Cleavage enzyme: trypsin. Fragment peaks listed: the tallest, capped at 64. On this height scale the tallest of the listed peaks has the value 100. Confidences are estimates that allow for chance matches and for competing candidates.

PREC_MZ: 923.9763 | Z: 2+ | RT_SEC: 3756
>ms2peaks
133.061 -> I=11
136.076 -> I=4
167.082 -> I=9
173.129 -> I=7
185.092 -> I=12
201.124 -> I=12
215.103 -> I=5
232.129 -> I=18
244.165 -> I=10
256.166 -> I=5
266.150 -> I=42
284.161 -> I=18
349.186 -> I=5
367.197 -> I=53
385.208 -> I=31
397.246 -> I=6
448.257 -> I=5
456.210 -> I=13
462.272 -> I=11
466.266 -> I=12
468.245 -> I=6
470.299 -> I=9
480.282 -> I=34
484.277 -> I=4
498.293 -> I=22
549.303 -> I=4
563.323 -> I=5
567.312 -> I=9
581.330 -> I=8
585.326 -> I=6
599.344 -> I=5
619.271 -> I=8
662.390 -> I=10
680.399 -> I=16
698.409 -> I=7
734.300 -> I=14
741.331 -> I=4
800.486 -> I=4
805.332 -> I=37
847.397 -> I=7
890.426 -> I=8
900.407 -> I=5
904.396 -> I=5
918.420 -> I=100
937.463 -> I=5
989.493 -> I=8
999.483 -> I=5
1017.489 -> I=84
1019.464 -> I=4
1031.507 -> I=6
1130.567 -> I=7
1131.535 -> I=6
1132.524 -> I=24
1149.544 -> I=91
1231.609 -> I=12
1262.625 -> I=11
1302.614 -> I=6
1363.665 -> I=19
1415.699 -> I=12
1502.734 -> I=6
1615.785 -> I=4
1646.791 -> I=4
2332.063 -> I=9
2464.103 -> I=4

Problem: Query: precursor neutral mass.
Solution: 1845.938 Da, i.e. (m/z − 1.00728) × 2.

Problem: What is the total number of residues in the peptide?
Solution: The peptide is 17 residues long.

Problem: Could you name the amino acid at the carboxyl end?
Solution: Asparagine, N.

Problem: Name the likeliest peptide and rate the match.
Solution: VTPSVTIPDDKYDALVN
Confidence in the match: very high

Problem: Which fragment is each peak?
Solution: 133.061 y_1, 232.129 y_2, 937.463 y_8, 1149.544 y_10, 1262.625 y_11, 1363.665 y_12, 201.124 b_2, 385.208 b_4, 484.277 b_5, 585.326 b_6, 698.409 b_7, 1502.734 b_14, 215.103 y_2-NH3, 1131.535 y_10-H2O, 1132.524 y_10-NH3, 367.197 b_4-H2O, 466.266 b_5-H2O, 567.312 b_6-H2O, 680.399 b_7-H2O, 173.129 a_2, 266.150 PSV-H2O internal, 284.161 PSV internal, 456.210 PDDK internal, 498.293 PSVTI internal, 619.271 PDDKY internal, 734.300 PDDKYD internal, 136.076 Y immonium

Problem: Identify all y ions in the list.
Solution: y1, y2, y8, y10, y11 and y12.

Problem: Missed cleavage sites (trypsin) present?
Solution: 1 (after K11).

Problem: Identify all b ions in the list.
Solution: b2, b4, b5, b6, b7 and b14.